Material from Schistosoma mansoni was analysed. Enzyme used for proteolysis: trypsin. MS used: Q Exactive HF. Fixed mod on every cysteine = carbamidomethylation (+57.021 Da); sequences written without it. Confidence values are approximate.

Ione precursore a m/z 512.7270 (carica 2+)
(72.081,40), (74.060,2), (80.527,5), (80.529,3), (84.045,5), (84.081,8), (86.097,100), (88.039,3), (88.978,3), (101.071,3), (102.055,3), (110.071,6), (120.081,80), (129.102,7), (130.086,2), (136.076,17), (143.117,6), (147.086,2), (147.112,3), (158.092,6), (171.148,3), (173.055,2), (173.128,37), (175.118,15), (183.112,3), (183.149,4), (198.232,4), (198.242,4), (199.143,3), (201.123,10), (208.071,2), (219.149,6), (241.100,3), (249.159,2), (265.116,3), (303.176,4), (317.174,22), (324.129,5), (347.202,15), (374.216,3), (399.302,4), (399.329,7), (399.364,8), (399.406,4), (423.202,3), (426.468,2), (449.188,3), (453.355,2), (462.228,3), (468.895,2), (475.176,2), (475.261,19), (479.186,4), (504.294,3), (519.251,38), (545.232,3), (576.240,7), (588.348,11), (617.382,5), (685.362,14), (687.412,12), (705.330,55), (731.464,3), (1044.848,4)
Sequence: DGFWGDATR
Confidence: high
Also possible: none
Mods: none
Error: -1.5 ppm
Matched intensity: 33%
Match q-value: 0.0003
Precursor neutral mass: 1023.439 Da
Peak annotations: 74.060 -> imm T | 88.039 -> a1 | 120.081 -> imm F | 158.092 -> y1-NH3 | 173.055 -> b2 | 175.118 -> y1 | 347.202 -> y3 | 462.228 -> y4 | 519.251 -> y5 | 705.330 -> y6
Probably co-isolated: YSANSDIVVITAGAR, 3+, precursor 512.94. Ions: 303.176 -> y3 | 374.216 -> y4 | 475.261 -> y5 | 588.348 -> y6 | 687.412 -> y7